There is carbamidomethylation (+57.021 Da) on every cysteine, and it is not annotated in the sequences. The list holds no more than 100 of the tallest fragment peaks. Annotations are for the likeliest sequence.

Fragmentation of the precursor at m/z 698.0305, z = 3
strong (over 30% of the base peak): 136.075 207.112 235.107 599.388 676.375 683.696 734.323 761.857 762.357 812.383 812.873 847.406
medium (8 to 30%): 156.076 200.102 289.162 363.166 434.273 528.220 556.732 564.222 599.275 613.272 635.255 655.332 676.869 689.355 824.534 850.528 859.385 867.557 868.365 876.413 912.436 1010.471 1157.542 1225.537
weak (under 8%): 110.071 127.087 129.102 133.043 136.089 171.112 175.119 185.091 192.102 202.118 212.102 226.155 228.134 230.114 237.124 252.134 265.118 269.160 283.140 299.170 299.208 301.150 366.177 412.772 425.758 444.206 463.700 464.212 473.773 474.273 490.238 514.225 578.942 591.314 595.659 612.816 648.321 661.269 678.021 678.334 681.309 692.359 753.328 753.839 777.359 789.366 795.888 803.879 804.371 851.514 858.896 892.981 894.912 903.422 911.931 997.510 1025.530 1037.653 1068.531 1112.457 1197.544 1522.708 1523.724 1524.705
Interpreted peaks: 110.071 -> imm H, 133.043 -> imm C(cam), 136.075 -> imm Y, 175.119 -> y1+, 237.124 -> a2+, 265.118 -> b2+, 425.758 -> y7-NH3++, 434.273 -> y7++, 463.700 -> b7++, 528.220 -> b8++, 556.732 -> b9++, 599.388 -> y5+, 613.272 -> b10++, 661.269 -> b5+, 692.359 -> precursor-NH3+++, 795.888 -> b13++, 850.528 -> y7-NH3+, 867.557 -> y7+, 1037.653 -> y9+, 1112.457 -> b9+, 1197.544 -> a10+, 1225.537 -> b10+
Sequence: YTCHVQHEGLPK(carb)PLTLR
Chance of being right: 0.90
Modifications: carbamylation on K12
Monoisotopic mass: 2091.0684 Da
Matched intensity: 27%
Backbone bonds with an ion: 9 of 16
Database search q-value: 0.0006

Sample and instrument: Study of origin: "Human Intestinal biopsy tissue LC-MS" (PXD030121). Source species: Homo sapiens. Conditions of this sample: material: colon biopsy tissue; clinical group: severe ulcerative colitis; treatment: none (no infliximab history). Protease: trypsin. The instrument in this experiment was Orbitrap Exploris 480; ions were fragmented by HCD.